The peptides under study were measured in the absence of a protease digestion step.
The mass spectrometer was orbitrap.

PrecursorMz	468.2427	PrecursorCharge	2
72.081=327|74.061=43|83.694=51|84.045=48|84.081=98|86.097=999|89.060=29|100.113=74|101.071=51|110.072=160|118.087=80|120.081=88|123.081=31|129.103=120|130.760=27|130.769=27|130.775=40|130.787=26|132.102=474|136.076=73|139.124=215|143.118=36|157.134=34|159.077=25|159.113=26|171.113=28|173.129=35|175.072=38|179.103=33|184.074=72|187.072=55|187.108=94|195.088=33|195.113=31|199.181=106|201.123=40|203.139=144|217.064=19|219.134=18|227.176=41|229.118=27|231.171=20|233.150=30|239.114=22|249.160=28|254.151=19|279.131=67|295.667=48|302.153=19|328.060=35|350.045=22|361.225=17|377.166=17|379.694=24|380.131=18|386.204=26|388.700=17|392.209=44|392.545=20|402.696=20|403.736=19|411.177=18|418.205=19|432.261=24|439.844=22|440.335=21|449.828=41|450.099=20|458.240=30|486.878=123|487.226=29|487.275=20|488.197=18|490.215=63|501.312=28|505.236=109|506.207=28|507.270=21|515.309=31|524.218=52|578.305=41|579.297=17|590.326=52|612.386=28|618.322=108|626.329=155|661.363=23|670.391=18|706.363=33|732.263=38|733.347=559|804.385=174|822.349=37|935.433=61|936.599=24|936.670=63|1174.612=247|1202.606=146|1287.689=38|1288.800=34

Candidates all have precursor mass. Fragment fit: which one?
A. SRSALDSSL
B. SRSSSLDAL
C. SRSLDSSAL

Select B (SRSSSLDAL). Count the b and y ions that match: 4 for A, 8 for B and 5 for C.

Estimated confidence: 0.98
Fragment assignments:
* 132.102 = y1
* 203.139 = y2
* 418.205 = b4
* 505.236 = b5
* 618.322 = b6
* 733.347 = b7
* 804.385 = b8
* 402.696 = b8 2+
* 487.226 = b5-H2O
* 590.326 = a6
* 86.097 = imm L/I